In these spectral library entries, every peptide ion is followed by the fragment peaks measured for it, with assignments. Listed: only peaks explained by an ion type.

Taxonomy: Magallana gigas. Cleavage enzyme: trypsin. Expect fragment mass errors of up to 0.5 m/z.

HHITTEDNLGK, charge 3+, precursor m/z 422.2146
245.31	92	b4^2+
275.25	37	b2
295.84	24	b5^2+
388.66	88	y7^2+
431.35	20	y4
489.30	38	b4
546.26	100	y5
547.24	28	y5 M+1
675.35	63	y6
776.36	66	y7
Est. probability: 0.99

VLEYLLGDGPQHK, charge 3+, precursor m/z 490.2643
185.15	6	a2
213.15	6	b2
283.78	3	y5^2+
426.48	2	y8^2+
452.33	5	b8^2+
481.00	5	b9^2+
564.44	13	y10^2+
628.98	100	y11^2+
685.56	17	y12^2+
Est. probability: 0.99

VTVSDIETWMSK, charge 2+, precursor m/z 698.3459
282.24	12	b3-H2O
365.30	13	y3
551.26	17	y4
598.55	38	y10^2+
615.39	14	b6
652.41	21	y5
689.68	100	precursor-H2O^2+
781.35	39	y6
782.38	22	y6 M+1
877.38	13	y7-NH3
894.44	24	y7
895.40	17	y7 M+1
1009.49	19	y8
1096.48	43	y9
1195.51	28	y10
Est. probability: 0.99